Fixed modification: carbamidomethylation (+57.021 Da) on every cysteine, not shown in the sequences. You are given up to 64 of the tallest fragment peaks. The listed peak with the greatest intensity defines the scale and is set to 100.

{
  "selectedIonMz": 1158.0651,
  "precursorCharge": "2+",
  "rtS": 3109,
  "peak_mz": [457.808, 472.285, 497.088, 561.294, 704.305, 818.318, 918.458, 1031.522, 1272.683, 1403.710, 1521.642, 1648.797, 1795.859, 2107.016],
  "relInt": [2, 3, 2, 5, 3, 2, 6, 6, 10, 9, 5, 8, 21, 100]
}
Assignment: AHPDVFNMMLQILEDGRLTD (good, 90%)
Monoisotopic mass: 2314.1086 Da | Matched intensity: 92% | Cleavages seen: 8 of 19 | Residues the ladder does not order: A1-H2, P3-V5, N7-M8, L10-Q11, L13-D15, G16-D20
Peak assignments:
561.294: y(5)
704.305: internal PDVFNM
918.458: y(8)
1031.522: y(9)
1272.683: y(11)
1403.710: y(12)
1648.797: y(14)
1795.859: y(15)
2107.016: y(18)

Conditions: The sample under study is from Arabidopsis thaliana. In vivo substrate trapping of the chloroplast chaperone CLPC1 in Arabidopsis thaliana. Rosette leaf extracts from plants expressing STREPII-tagged CLPC1 wild type or a Walker B trap mutant were affinity purified and analysed by gel-slice LC-MS/MS to find enriched interactors. Sample details: material: rosette leaf, StrepTactin affinity eluate. Proteins were digested with trypsin. Which instrument? Q Exactive.